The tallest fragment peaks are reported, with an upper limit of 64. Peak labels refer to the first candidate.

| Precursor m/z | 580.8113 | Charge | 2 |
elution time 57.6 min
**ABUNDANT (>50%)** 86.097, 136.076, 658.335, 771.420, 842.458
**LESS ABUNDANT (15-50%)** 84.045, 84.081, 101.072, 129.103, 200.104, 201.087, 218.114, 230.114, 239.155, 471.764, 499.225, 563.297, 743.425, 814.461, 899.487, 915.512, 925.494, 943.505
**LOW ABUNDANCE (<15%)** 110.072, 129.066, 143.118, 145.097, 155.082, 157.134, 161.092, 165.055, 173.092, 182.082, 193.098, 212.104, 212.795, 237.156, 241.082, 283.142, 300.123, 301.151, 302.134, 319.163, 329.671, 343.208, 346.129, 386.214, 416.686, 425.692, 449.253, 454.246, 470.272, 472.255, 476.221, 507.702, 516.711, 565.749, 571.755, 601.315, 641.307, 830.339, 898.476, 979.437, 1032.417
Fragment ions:
| m/z | ion |
|---|---|
| 771.420 | b7 |
| 842.458 | b8 |
| 658.335 | b6 |
| 86.097 | Imm-L/I |
| 814.461 | a8 |
| 743.425 | a7 |
| 201.087 | y2-NH3 |
| 200.104 | y2-H2O |
| 943.505 | b9 |
| 230.114 | TQ internal |
| 915.512 | a9 |
| 925.494 | b9-H2O |
| 101.072 | Imm-Q |
| 218.114 | y2 |
| 84.045 | Imm-E-H2O |
| 386.214 | b7^2 |
| 470.272 | b4 |
| 173.092 | AT internal |
| 601.315 | b5 |
| 155.082 | AT-H2O internal |
| 319.163 | y3 |
| 302.134 | y3-NH3 |
| 329.671 | b6^2 |
| 212.104 | TQ-H2O internal |
| 472.255 | b9^2 |
| 145.097 | AT-CO internal |
| 641.307 | b6-NH3 |
| 301.151 | y3-H2O |
Proposed peptides: {"RLAEMGLATQA": 0.99}
PTMs: none; Molecular formula: C48H85N15O16S; Precursor error: +5.3 ppm; Intensity explained: 63%; Bond coverage: 6 of 10; Protein match: Protein transport protein Sec16A (SEC16A, O15027); Position in protein: 1812-1822; Observed mass: 1159.608 Da

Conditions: Sample source (organism): Homo sapiens. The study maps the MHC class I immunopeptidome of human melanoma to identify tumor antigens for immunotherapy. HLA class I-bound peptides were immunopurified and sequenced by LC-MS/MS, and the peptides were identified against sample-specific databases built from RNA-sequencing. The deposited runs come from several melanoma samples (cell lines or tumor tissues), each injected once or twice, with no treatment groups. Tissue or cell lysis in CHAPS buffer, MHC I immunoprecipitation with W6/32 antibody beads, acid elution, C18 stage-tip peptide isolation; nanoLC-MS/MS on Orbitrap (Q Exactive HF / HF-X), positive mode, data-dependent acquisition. Sample conditions: extract: MHC class I immunoprecipitated peptides. The analysis was done without digesting the sample with a protease.